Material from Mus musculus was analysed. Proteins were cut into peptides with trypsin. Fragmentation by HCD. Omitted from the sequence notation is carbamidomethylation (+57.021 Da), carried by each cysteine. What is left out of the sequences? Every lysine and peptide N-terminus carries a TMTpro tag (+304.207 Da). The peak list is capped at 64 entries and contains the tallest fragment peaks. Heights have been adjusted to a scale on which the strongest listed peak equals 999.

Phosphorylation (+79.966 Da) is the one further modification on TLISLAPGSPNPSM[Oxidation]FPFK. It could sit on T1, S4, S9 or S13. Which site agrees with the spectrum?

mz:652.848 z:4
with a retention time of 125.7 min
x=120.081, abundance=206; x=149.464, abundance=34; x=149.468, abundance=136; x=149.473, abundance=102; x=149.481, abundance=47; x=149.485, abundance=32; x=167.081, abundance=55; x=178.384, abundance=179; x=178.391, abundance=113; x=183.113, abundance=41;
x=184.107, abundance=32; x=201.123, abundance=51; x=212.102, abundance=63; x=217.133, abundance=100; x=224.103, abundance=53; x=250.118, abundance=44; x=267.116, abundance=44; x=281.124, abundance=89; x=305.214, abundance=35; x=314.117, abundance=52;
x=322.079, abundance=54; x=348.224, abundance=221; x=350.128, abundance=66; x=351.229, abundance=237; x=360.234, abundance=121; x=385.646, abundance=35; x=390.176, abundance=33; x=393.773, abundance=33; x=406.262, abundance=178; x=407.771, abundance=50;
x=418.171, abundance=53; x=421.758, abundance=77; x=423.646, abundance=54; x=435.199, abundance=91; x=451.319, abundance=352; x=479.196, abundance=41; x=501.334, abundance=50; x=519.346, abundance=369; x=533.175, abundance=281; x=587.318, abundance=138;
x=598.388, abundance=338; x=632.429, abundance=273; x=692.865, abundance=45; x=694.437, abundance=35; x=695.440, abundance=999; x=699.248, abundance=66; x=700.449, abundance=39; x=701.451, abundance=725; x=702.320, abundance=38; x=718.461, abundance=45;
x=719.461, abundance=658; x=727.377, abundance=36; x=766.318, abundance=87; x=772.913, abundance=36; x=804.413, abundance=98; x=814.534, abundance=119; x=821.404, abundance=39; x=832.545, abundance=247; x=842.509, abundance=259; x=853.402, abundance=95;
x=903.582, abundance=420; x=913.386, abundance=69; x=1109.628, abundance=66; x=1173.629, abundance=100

Modification site S9, peptide TLISLAPGS[Phospho]PNPSM[Oxidation]FPFK. The assignment to S9 agrees with y7^2 at 587.318, y9^2 at 692.865 and y7 at 1173.629, while the assignment to S13 does not. Evidence: b4 at 719.461, b5 at 832.545 and b6 at 903.582. Fits S9. Does not fit S4. Placement on S9 fits b2 at 519.346, b4 at 719.461 and b6 at 903.582; placement on T1 does not.

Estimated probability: 99%
Fragment matches:
695.440: y3
701.451: b4-18
719.461: b4
903.582: b6
519.346: b2
451.319: y1
598.388: y2
533.175: int. PGS[Phospho]PN
632.429: b3
842.509: y4
832.545: b5
348.224: y3^2
120.081: Imm-F
406.262: b1
587.318: y7^2
814.534: b5-18
1173.629: y7
804.413: y12-98^2
853.402: y12^2
421.758: y4^2
1109.628: y7-64
212.102: int. PN
322.079: int. PGS[Phospho]
201.123: int. IS
501.334: b2-18
692.865: y9^2
183.113: int. IS-18
479.196: int. PSM[Oxidation]F
821.404: y12-64^2
727.377: y10-98^2
305.214: tag ion
184.107: int. PN-28